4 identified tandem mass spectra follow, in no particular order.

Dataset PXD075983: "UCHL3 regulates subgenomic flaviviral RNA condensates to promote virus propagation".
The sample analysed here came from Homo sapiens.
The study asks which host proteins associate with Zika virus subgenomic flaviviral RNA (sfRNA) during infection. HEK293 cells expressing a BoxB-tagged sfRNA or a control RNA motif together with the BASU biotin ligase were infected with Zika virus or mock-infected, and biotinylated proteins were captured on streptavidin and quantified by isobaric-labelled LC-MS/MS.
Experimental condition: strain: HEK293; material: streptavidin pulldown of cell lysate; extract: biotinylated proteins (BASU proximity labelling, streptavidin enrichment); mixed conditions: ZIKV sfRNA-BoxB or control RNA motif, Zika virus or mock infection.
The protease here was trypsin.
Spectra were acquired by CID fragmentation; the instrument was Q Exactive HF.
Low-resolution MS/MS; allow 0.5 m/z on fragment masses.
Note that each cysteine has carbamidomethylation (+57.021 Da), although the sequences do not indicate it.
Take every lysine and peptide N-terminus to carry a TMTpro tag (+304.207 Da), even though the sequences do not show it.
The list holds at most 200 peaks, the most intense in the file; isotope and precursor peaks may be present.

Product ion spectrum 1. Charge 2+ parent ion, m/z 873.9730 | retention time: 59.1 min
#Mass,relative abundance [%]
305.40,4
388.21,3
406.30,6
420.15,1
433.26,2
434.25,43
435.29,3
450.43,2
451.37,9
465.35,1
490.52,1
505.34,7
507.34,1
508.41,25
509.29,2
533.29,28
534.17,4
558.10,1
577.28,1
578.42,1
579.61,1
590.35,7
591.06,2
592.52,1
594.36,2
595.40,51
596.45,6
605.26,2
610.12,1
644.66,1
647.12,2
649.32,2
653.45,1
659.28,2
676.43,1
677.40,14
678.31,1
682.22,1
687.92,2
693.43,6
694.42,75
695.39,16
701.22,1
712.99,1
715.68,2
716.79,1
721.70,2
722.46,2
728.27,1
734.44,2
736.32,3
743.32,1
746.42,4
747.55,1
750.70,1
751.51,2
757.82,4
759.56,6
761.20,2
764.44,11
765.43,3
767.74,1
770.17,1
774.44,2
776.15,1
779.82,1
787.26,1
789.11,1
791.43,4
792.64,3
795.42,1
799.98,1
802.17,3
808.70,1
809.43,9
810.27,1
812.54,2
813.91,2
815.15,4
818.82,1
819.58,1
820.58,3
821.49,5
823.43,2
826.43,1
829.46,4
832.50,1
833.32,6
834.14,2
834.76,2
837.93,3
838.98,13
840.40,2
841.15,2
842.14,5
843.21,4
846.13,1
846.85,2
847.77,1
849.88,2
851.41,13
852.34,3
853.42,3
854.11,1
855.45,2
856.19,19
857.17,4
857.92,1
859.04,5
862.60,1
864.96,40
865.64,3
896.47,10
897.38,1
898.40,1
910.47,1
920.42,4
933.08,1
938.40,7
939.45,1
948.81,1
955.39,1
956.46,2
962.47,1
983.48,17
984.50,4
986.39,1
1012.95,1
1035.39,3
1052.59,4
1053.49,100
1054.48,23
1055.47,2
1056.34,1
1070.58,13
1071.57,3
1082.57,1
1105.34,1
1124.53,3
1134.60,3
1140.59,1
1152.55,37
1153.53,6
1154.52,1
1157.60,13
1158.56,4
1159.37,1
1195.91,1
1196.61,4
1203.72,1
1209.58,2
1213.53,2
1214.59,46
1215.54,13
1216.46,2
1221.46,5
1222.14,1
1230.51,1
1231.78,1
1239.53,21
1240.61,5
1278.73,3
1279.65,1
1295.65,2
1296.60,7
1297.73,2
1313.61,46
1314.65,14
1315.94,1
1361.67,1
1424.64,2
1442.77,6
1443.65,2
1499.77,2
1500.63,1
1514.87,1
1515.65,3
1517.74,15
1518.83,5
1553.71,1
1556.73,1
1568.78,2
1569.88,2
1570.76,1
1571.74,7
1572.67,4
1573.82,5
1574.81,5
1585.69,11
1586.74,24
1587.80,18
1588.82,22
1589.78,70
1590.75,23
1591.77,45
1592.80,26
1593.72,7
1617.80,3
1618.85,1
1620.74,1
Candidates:
* EVGSSSSDVSGK - almost certain, 99%
Calculated mass: 1745.9293 Da
Error: +1.3 ppm
Observed mass: 1745.931 Da
Assigned peaks: a1 = 406.30; y1-H2O = 433.26; b1 = 434.25; b1 13C = 435.29; y1 = 451.37; a2 = 505.34; y2 = 508.41; y2 13C = 509.29; b2 = 533.29; b2 13C = 534.17; b3 = 590.35; y3 = 595.40; y3 13C = 596.45; a4 = 649.32; b4 = 677.40; b4 13C = 678.31; y4 = 694.42; y4 13C = 695.39; a5 = 736.32; b5-H2O = 746.42; b5-H2O 13C = 747.55; b5 = 764.44; b5 13C = 765.43; y5-H2O = 791.43; y5 = 809.43; y5 13C = 810.27; b6-H2O = 833.32; b6-H2O 13C = 834.14; b6 = 851.41; b6 13C = 852.34; prec-H2O^2 = 864.96; y6 = 896.47; y6 13C = 897.38; b7-H2O = 920.42; b7 = 938.40; b7 13C = 939.45; y7 = 983.48; y7 13C = 984.50; b8-H2O = 1035.39; y8-H2O = 1052.59; b8 = 1053.49; b8 13C = 1054.48; y8 = 1070.58; y8 13C = 1071.57; a9 = 1124.53; b9-H2O = 1134.60; b9 = 1152.55; b9 13C = 1153.53; y9 = 1157.60; y9 13C = 1158.56; y10-H2O = 1196.61; y10 = 1214.59; y10 13C = 1215.54; b10 = 1239.53; b10 13C = 1240.61; y11 = 1313.61; y11 13C = 1314.65

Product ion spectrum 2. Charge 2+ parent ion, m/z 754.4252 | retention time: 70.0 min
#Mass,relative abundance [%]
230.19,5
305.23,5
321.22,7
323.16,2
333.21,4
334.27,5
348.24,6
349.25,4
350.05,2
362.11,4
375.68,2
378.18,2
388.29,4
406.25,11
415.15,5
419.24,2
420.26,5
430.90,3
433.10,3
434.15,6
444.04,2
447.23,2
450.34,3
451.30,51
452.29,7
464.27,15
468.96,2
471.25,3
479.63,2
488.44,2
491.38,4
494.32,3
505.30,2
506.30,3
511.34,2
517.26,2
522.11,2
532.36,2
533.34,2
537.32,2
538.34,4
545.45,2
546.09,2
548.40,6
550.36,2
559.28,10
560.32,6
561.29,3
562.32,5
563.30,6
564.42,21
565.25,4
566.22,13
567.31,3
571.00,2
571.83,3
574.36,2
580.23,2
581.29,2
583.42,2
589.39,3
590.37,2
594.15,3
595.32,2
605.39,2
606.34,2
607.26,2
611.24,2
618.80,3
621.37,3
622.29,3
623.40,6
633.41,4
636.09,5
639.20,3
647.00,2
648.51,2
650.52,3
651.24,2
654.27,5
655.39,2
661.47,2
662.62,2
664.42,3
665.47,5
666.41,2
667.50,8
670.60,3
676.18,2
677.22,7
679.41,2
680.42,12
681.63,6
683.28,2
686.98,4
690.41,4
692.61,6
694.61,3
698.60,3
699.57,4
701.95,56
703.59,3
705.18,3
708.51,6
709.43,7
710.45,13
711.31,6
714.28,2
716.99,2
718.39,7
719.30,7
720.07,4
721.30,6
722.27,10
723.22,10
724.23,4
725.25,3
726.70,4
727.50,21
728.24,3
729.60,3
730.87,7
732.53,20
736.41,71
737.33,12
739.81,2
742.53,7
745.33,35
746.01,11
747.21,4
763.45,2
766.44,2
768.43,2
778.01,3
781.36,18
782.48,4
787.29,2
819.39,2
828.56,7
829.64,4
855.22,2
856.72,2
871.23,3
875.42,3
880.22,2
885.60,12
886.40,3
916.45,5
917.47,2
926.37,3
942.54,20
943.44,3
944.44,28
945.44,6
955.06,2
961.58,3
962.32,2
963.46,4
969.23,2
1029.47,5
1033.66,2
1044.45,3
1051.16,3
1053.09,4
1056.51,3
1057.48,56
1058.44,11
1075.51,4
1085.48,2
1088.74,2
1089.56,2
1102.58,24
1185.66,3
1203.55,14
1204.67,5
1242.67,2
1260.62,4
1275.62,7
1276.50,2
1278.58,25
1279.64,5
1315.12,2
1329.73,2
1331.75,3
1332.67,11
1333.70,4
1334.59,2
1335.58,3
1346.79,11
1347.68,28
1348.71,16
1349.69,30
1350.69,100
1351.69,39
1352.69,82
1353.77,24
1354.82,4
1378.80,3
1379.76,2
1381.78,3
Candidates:
* TCGGTYIK - almost certain, 99%
Calculated mass: 1506.8361 Da
Error: -0.2 ppm
Observed mass: 1506.836 Da
Assigned peaks: b1 = 406.25; y1 = 451.30; y1 13C = 452.29; a2 = 538.34; y2 = 564.42; y2 13C = 565.25; b2 = 566.22; b2 13C = 567.31; b4 = 680.42; y3-H2O = 709.43; y3-NH3 = 710.45; y3-NH3 13C = 711.31; y3 = 727.50; prec-H2O^2 = 745.33; b5 = 781.36; b5 13C = 782.48; y4 = 828.56; y4 13C = 829.64; y5 = 885.60; y5 13C = 886.40; y6 = 942.54; y6 13C = 943.44; b6 = 944.44; b6 13C = 945.44; b7 = 1057.48; b7 13C = 1058.44; y7 = 1102.58

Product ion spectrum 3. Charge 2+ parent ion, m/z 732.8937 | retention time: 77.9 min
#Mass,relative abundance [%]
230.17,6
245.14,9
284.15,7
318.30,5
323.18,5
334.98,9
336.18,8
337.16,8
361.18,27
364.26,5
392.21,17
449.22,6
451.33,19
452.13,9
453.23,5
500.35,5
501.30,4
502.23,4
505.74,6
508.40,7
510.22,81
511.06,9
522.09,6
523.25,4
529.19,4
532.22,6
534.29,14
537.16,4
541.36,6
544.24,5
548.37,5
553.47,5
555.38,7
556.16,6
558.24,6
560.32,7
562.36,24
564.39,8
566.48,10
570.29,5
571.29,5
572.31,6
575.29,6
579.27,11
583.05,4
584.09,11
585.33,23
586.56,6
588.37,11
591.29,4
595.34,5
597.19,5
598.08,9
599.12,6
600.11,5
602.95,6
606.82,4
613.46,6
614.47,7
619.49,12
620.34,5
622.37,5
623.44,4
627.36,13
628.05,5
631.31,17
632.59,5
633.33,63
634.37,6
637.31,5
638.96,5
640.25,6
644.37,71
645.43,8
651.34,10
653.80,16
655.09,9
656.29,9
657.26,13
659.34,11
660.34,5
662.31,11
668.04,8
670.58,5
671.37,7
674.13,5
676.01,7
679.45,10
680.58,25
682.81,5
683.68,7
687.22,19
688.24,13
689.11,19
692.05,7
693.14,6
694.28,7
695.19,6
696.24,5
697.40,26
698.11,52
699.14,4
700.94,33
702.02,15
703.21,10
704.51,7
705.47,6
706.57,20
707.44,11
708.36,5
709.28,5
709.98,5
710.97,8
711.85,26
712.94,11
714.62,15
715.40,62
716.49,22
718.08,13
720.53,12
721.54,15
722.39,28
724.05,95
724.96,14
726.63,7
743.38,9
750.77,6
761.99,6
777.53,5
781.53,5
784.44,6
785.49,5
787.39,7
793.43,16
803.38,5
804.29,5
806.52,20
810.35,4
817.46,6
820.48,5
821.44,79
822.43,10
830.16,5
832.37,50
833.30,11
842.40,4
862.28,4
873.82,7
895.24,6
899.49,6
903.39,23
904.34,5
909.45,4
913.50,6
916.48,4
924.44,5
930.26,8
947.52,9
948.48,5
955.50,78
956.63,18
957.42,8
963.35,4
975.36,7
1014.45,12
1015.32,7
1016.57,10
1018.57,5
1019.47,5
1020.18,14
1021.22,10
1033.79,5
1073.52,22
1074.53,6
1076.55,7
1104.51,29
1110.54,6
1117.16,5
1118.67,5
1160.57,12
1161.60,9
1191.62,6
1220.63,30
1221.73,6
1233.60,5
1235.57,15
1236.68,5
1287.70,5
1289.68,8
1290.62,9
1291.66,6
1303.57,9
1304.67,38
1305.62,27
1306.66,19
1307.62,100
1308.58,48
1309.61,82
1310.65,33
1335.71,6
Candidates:
* SGLCVPGESVR - almost certain, 99%
Calculated mass: 1463.7727 Da
Error: +0.1 ppm
Observed mass: 1463.773 Da
Assigned peaks: y3 = 361.18; a1 = 364.26; b1 = 392.21; b2 = 449.22; a3 = 534.29; b3 = 562.36; y6 = 644.37; y6 13C = 645.43; b4 = 722.39; prec-H2O^2 = 724.05; y7 = 743.38; b5 = 821.44; b5 13C = 822.43; y8 = 903.39; y8 13C = 904.34; y9 = 1016.57; y10 = 1073.52; y10 13C = 1074.53; b8 = 1104.51; b9 = 1191.62; b10 = 1290.62; b10 13C = 1291.66

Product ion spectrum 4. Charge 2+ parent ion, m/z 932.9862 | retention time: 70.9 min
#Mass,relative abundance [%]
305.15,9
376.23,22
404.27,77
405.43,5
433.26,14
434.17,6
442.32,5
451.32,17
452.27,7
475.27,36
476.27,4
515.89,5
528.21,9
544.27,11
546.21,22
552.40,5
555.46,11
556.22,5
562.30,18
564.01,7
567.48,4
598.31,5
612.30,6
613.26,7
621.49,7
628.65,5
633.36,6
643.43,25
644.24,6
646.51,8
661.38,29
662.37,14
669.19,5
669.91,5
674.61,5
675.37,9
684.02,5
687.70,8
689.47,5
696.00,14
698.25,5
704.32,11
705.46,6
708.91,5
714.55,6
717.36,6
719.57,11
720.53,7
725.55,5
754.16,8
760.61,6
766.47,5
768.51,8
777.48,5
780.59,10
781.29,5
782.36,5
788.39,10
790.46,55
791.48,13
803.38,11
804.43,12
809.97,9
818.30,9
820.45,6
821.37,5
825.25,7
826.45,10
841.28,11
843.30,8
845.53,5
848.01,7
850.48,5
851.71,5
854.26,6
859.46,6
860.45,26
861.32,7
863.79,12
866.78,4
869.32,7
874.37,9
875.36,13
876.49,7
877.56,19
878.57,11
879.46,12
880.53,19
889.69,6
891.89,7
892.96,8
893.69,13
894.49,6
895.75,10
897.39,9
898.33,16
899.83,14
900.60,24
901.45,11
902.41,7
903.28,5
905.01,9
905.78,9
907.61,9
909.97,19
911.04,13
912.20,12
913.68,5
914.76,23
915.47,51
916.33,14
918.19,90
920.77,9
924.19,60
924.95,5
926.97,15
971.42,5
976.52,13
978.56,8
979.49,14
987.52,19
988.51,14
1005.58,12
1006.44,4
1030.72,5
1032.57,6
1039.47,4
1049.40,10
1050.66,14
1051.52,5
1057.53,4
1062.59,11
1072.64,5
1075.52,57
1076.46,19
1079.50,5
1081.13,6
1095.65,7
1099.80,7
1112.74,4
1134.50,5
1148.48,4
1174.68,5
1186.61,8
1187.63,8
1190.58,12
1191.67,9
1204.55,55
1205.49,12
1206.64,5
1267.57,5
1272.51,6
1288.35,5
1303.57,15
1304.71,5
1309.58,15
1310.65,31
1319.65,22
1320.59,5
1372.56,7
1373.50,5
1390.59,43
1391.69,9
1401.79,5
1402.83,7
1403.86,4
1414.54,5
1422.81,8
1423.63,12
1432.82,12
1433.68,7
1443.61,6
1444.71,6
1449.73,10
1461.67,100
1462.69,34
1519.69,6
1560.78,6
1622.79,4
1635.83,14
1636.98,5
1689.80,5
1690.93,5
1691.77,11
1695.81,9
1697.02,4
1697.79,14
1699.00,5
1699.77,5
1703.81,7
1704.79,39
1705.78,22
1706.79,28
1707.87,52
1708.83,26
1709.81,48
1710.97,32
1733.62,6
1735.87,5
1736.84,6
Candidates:
* VASVESQGQEISGNR - almost certain, 99%
Calculated mass: 1863.9611 Da
Error: -1.7 ppm
Observed mass: 1863.958 Da
Assigned peaks: a1 = 376.23; b1 = 404.27; b1 13C = 405.43; y4 = 433.26; y4 13C = 434.17; b2 = 475.27; b2 13C = 476.27; b3-H2O = 544.27; y5 = 546.21; b3 = 562.30; a4 = 633.36; b4-H2O = 643.43; b4-H2O 13C = 644.24; b4 = 661.38; b4 13C = 662.37; y6 = 675.37; y13^2 = 696.00; b5 = 790.46; b5 13C = 791.48; y7 = 803.38; b6-H2O = 859.46; y8 = 860.45; y8 13C = 861.32; b6 = 877.56; b6 13C = 878.57; prec-H2O^2 = 924.19; y9-NH3 = 971.42; b7-H2O = 987.52; b7 = 1005.58; b7 13C = 1006.44; y10-H2O = 1057.53; b8 = 1062.59; y10 = 1075.52; y10 13C = 1076.46; y11-H2O = 1186.61; b9 = 1190.58; b9 13C = 1191.67; y11 = 1204.55; y11 13C = 1205.49; y12 = 1303.57; y12 13C = 1304.71; b10 = 1319.65; b10 13C = 1320.59; y13 = 1390.59; y13 13C = 1391.69; b11 = 1432.82; b11 13C = 1433.68; y14 = 1461.67; y14 13C = 1462.69; b12 = 1519.69